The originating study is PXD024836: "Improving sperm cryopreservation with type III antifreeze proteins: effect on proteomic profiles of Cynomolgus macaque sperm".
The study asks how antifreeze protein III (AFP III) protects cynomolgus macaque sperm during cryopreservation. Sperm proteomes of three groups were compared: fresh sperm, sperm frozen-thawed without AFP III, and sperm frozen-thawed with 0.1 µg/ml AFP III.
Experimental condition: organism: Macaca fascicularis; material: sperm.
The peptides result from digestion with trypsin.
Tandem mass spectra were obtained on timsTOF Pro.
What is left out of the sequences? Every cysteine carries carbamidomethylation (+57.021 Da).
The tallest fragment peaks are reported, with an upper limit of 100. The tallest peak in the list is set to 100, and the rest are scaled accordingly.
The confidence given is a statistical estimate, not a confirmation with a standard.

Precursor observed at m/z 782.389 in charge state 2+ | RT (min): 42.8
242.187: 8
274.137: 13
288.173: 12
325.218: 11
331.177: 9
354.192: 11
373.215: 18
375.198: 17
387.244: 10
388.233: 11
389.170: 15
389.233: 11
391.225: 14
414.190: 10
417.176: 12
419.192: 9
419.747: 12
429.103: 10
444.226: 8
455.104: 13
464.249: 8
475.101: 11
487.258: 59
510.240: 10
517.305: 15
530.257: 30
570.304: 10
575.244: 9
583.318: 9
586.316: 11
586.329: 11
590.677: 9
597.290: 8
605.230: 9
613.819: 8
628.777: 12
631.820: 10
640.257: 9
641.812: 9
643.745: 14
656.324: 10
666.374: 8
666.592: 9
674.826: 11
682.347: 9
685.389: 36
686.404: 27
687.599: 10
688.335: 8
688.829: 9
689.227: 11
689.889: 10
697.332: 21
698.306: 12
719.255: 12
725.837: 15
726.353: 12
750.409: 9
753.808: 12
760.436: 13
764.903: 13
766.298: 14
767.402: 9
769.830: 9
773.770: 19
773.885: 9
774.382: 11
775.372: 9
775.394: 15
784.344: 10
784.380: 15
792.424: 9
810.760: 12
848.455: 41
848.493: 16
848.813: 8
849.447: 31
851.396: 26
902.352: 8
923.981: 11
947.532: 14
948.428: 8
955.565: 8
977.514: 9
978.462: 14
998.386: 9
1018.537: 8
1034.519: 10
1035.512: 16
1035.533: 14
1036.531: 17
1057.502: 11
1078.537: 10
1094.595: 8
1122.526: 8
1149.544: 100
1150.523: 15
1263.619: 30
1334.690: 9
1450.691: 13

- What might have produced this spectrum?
  IGMIDGEYVVNPTR (99%)

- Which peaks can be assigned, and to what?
  373.215: y3 | 417.176: internal GMID | 487.258: y4 | 530.257: b5 | 586.329: y5 | 631.820: y11++ | 685.389: y6 | 688.335: y12-H2O++ | 688.829: y12-NH3++ | 697.332: y12++ | 698.306: b7-H2O | 725.837: y13++ | 773.885: precursor-NH3++ | 774.382: precursor-NH3++ 13C | 848.455: y7 | 977.514: y8 | 978.462: b9 | 1034.519: y9 | 1149.544: y10 | 1450.691: y13

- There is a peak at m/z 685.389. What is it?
  The peak at m/z 685.389 comes from y6, that is, the last 6 residues (VVNPTR), charge 1+.

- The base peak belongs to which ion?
  The signal at m/z 1149.544 is annotated y10: the last 10 residues (DGEYVVNPTR), charge 1+.